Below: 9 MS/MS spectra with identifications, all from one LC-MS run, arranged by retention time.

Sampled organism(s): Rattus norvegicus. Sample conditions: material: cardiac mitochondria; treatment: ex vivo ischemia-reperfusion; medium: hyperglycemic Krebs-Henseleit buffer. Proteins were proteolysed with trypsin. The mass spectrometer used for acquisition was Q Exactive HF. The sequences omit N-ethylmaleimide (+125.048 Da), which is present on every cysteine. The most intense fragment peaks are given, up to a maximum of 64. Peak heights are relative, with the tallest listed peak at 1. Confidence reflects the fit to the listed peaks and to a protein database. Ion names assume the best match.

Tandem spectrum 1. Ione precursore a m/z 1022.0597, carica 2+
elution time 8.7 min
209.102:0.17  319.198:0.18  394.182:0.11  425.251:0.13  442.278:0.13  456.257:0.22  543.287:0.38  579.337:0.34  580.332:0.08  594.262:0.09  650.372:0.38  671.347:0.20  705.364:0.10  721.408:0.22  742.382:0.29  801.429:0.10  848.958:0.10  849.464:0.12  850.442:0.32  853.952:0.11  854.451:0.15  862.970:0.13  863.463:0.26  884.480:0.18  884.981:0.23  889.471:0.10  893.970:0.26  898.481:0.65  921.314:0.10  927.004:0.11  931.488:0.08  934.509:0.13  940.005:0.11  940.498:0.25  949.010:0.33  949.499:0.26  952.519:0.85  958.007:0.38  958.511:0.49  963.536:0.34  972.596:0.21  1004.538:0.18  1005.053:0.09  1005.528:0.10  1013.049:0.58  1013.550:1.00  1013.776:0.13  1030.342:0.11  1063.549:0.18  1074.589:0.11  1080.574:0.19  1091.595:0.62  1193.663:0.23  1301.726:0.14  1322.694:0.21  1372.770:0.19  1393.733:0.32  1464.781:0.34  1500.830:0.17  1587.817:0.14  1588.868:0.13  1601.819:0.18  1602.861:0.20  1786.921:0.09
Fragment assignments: [(209.102, "HA internal"), (319.198, "y3"), (394.182, "GQHA internal"), (425.251, "b4-NH3"), (442.278, "b4"), (456.257, "y4"), (543.287, "y5"), (579.337, "b5"), (650.372, "b6"), (671.347, "y6"), (721.408, "b7"), (742.382, "y7"), (801.429, "y15 2+"), (850.442, "b8"), (853.952, "b16-H2O 2+"), (854.451, "b16-NH3 2+"), (862.970, "b16 2+"), (889.471, "b17-H2O 2+"), (893.970, "y17 2+"), (898.481, "b17 2+"), (934.509, "y9-H2O"), (940.005, "b18-H2O 2+"), (940.498, "b18-NH3 2+"), (949.010, "b18 2+"), (949.499, "y18-NH3 2+"), (952.519, "y9"), (958.007, "y18 2+"), (958.511, "y18 2+ isotope"), (963.536, "b9"), (1013.049, "precursor-H2O 2+"), (1013.550, "precursor-NH3 2+"), (1063.549, "y10-NH3"), (1080.574, "y10"), (1091.595, "b10"), (1193.663, "y11"), (1301.726, "b12"), (1322.694, "y12"), (1372.770, "b13"), (1393.733, "y13"), (1464.781, "y14"), (1500.830, "b14"), (1601.819, "y15"), (1786.921, "y17")]
Call: KKGQHAAEIQPLAQSHATK - 0.99
Modifications: none | Cleavages seen: 16 of 18 | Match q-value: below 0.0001

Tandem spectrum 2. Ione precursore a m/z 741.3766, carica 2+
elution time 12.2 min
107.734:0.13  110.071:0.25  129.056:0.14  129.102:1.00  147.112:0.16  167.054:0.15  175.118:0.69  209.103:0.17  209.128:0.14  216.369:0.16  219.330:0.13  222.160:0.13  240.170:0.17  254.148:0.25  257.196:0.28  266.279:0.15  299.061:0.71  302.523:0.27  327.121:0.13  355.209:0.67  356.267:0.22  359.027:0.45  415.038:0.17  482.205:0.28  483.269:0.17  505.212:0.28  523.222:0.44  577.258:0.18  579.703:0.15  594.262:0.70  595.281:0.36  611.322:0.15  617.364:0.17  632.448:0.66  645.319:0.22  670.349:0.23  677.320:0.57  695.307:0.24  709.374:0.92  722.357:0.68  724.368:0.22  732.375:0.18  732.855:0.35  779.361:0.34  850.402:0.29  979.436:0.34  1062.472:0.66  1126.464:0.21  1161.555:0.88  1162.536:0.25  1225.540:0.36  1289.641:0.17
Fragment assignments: [(175.118, "y1"), (240.170, "b2-NH3"), (257.196, "b2"), (356.267, "b3"), (645.319, "b11-H2O 2+"), (677.320, "y11 2+"), (709.374, "precursor-CH4SO 2+"), (732.375, "precursor-H2O 2+"), (732.855, "precursor-NH3 2+"), (779.361, "y6"), (850.402, "y7"), (979.436, "y8"), (1062.472, "y9-CH4SO"), (1126.464, "y9"), (1161.555, "b10-NH3"), (1225.540, "y10"), (1289.641, "y11-CH4SO")]
Call: KKVM(+15.99)EAFEQAER - 0.99
Modifications: oxidation on M4 | Cleavages seen: 7 of 11 | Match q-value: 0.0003

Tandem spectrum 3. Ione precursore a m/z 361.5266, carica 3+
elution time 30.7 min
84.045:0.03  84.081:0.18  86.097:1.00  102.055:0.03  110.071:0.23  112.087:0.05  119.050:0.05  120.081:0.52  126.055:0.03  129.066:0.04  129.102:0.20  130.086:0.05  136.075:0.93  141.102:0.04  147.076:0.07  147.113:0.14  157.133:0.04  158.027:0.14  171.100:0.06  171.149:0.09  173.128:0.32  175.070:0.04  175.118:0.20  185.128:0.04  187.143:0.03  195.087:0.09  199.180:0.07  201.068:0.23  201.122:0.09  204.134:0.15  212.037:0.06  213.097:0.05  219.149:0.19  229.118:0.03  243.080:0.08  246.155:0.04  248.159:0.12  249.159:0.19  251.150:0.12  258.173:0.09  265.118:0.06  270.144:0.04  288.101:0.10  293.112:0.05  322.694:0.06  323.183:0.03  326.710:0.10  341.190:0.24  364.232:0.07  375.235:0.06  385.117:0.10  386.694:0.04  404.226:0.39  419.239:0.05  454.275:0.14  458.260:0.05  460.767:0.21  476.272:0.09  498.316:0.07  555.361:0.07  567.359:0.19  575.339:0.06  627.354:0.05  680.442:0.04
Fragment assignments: [(84.081, "imm K-NH3"), (86.097, "imm L/I"), (110.071, "imm H"), (129.102, "y1-H2O"), (130.086, "y1-NH3"), (147.113, "y1"), (171.100, "y3 2+"), (201.068, "a1"), (204.134, "y2"), (288.101, "a2"), (323.183, "y3-H2O"), (341.190, "y3"), (364.232, "LLH internal"), (375.235, "y7-H2O 2+"), (385.117, "b3-H2O"), (419.239, "y8-NH3 2+"), (454.275, "y4"), (567.359, "y5"), (680.442, "y6")]
Call: CSSILLHGK - 0.99
Modifications: only the fixed ones | Cleavages seen: 6 of 8 | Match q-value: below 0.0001

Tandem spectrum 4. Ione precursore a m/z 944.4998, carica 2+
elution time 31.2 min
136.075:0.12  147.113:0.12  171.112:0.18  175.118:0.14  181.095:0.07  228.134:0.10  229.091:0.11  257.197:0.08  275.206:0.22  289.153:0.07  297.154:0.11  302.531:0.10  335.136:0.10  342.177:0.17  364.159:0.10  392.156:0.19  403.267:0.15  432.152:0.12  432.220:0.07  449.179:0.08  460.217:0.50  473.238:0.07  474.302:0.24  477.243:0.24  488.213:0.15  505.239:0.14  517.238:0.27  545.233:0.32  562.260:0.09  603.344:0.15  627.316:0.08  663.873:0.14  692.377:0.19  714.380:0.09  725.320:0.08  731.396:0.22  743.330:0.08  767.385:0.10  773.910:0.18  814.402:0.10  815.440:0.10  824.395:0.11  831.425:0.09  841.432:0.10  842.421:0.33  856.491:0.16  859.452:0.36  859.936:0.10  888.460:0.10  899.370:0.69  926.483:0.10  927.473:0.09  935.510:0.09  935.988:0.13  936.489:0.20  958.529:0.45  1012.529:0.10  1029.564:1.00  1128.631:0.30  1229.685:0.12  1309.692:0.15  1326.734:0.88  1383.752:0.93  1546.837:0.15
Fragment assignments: [(136.075, "imm Y"), (147.113, "y1"), (171.112, "b2"), (228.134, "b3"), (229.091, "GGN internal"), (257.197, "y2-H2O"), (275.206, "y2"), (335.136, "GNY internal"), (342.177, "b4"), (392.156, "GGNY internal"), (403.267, "y3"), (474.302, "y4"), (477.243, "a5"), (488.213, "b5-NH3"), (505.239, "b5"), (545.233, "b6-NH3"), (562.260, "b6"), (603.344, "y5"), (663.873, "y12 2+"), (692.377, "y13 2+"), (714.380, "y6-NH3"), (731.396, "y6"), (743.330, "b8-NH3"), (773.910, "y14 2+"), (859.452, "y7"), (935.988, "precursor-NH3 2+"), (936.489, "precursor-NH3 2+ isotope"), (958.529, "y8"), (1029.564, "y9"), (1128.631, "y10"), (1229.685, "y11"), (1309.692, "y12-NH3"), (1326.734, "y12"), (1383.752, "y13"), (1546.837, "y14")]
Call: LGGNYGPTVAVQQEAQKK - 0.99
Modifications: none | Cleavages seen: 16 of 17 | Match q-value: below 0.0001

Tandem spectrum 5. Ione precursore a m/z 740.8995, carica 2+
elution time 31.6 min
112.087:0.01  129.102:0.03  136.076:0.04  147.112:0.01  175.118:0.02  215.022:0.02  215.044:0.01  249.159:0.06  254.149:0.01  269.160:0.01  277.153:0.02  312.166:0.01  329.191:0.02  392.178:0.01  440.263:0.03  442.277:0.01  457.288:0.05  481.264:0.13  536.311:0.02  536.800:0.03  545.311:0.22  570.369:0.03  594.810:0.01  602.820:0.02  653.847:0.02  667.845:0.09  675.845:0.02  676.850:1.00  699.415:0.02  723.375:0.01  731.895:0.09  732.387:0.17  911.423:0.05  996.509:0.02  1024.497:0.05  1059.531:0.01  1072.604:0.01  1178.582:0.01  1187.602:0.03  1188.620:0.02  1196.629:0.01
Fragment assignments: [(112.087, "imm R-NH3"), (129.102, "y1-H2O"), (136.076, "imm Y"), (147.112, "y1"), (249.159, "a2"), (277.153, "b2"), (392.178, "b3"), (440.263, "y4-NH3"), (457.288, "y4"), (536.311, "y9-H2O 2+"), (536.800, "y9-NH3 2+"), (545.311, "y9 2+"), (570.369, "y5"), (602.820, "y10 2+"), (667.845, "b11 2+"), (675.845, "y11-NH3 2+"), (699.415, "y6"), (731.895, "precursor-H2O 2+"), (732.387, "precursor-NH3 2+"), (911.423, "b7"), (996.509, "a8"), (1024.497, "b8"), (1072.604, "y9-NH3"), (1178.582, "b10"), (1187.602, "y10-NH3")]
Call: IYDSFRELPGRK - 0.99
Modifications: none | Cleavages seen: 7 of 11 | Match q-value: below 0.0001

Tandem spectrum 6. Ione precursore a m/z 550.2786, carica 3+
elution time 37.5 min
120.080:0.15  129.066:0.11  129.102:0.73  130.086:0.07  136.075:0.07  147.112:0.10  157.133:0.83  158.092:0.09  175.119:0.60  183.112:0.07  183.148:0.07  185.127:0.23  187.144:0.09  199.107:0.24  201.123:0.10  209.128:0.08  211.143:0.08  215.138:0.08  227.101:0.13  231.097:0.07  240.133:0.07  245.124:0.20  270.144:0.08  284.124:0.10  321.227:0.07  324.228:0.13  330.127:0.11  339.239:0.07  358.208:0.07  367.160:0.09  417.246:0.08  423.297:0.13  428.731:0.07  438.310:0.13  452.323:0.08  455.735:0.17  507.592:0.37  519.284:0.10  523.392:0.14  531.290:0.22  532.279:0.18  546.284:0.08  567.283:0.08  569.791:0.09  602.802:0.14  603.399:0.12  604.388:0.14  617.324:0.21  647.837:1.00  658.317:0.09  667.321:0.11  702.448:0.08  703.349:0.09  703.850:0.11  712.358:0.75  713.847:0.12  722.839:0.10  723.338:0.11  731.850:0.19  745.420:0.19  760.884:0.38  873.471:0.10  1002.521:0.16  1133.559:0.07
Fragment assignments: [(129.066, "b2"), (158.092, "y1-NH3"), (175.119, "y1"), (284.124, "PEG internal"), (455.735, "y6 2+"), (507.592, "y12 3+"), (569.791, "y8 2+"), (647.837, "y10 2+"), (703.349, "y11-H2O 2+"), (703.850, "y11-NH3 2+"), (712.358, "y11 2+"), (760.884, "y12 2+")]
Call: GAPEGVIDRCTHIR - 0.90
Modifications: only the fixed ones | Cleavages seen: 6 of 13 | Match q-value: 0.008

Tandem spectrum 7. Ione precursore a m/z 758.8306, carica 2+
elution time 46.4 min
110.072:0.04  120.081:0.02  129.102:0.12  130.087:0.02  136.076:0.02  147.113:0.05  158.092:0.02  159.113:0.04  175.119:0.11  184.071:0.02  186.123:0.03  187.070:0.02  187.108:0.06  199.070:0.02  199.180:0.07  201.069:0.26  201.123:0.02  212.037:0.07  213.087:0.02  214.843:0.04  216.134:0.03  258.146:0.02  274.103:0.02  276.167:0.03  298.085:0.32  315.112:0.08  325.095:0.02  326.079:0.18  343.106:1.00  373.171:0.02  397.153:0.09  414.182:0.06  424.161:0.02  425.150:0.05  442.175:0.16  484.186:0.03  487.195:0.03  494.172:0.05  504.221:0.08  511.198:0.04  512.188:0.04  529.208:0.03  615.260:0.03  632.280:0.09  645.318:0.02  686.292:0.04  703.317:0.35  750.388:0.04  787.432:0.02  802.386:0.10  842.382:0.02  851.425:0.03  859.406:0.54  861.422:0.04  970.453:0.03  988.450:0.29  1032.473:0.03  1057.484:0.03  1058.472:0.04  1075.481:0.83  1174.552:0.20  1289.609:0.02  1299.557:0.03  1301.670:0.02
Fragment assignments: [(158.092, "y1-NH3"), (159.113, "VS-CO internal"), (175.119, "y1"), (187.070, "EG internal"), (187.108, "VS internal"), (201.069, "a1"), (274.103, "SEG internal"), (276.167, "y2"), (315.112, "a2"), (325.095, "b2-H2O"), (326.079, "b2-NH3"), (343.106, "b2"), (373.171, "VSEG internal"), (414.182, "a3"), (424.161, "b3-H2O"), (425.150, "b3-NH3"), (442.175, "b3"), (487.195, "y3-NH3"), (504.221, "y3"), (511.198, "b4-H2O"), (529.208, "b4"), (615.260, "y4-NH3"), (632.280, "y4"), (686.292, "y5-NH3"), (703.317, "y5"), (802.386, "y6"), (842.382, "y7-NH3"), (859.406, "y7"), (988.450, "y8"), (1075.481, "y9"), (1174.552, "y10")]
Call: CNVSEGVAQCTR - 0.99
Modifications: only the fixed ones | Cleavages seen: 10 of 11 | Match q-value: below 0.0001

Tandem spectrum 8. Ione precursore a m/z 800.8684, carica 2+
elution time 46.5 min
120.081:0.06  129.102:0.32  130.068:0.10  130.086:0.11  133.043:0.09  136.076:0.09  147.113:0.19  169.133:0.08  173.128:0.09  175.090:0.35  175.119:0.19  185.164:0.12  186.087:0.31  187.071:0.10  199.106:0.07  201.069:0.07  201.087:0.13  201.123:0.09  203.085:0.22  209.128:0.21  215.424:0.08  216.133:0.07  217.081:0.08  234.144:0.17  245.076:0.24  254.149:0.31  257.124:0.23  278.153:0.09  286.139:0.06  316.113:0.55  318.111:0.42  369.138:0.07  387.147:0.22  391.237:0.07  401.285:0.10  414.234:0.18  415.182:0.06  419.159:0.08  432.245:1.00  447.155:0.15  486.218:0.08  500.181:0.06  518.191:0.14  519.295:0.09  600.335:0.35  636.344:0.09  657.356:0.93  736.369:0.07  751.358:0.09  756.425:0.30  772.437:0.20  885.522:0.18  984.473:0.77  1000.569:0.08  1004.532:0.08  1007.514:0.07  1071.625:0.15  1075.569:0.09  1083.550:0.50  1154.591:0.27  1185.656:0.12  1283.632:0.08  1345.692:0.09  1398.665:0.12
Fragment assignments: [(129.102, "y1-H2O"), (130.086, "y1-NH3"), (147.113, "y1"), (175.090, "a2"), (187.071, "AD internal"), (199.106, "PT internal"), (201.087, "EA internal"), (203.085, "b2"), (216.133, "y2-H2O"), (217.081, "DE-CO internal"), (234.144, "y2"), (245.076, "DE internal"), (254.149, "VGP internal"), (286.139, "PTS internal"), (316.113, "ADE internal"), (318.111, "b3"), (414.234, "y4-H2O"), (415.182, "DEAV internal"), (419.159, "a4"), (432.245, "y4"), (447.155, "b4"), (500.181, "b5-H2O"), (518.191, "b5"), (600.335, "y6"), (657.356, "y7"), (756.425, "y8"), (984.473, "y9"), (1083.550, "y10"), (1154.591, "y11"), (1283.632, "y12"), (1398.665, "y13")]
Call: MADEAVCVGPAPTSK - 0.99
Modifications: only the fixed ones | Cleavages seen: 11 of 14 | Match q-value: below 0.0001

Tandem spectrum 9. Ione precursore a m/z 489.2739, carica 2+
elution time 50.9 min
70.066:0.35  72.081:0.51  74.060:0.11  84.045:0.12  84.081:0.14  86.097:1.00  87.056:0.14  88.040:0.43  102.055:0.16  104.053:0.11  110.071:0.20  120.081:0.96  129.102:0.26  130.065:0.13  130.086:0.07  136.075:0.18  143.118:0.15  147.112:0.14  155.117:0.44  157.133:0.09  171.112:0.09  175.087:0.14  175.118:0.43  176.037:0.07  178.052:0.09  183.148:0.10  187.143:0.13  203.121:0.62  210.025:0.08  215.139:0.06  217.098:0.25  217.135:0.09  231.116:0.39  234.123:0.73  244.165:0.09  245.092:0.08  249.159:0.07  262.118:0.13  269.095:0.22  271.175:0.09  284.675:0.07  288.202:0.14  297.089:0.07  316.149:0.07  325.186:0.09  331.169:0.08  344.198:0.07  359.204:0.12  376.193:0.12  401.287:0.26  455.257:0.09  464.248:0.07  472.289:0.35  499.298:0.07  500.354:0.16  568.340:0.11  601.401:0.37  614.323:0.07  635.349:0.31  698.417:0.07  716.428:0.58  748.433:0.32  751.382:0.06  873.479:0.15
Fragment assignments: [(72.081, "imm V"), (74.060, "imm T"), (86.097, "imm L/I"), (87.056, "a1"), (88.040, "imm D"), (120.081, "imm F"), (175.118, "y1"), (234.123, "a2"), (245.092, "b2-NH3"), (262.118, "b2"), (271.175, "y2-NH3"), (288.202, "y2"), (316.149, "DTV internal"), (401.287, "y3"), (500.354, "y4"), (601.401, "y5"), (698.417, "y6-H2O"), (716.428, "y6")]
Call: NFDTVIIR - 0.99
Modifications: none | Cleavages seen: 6 of 7 | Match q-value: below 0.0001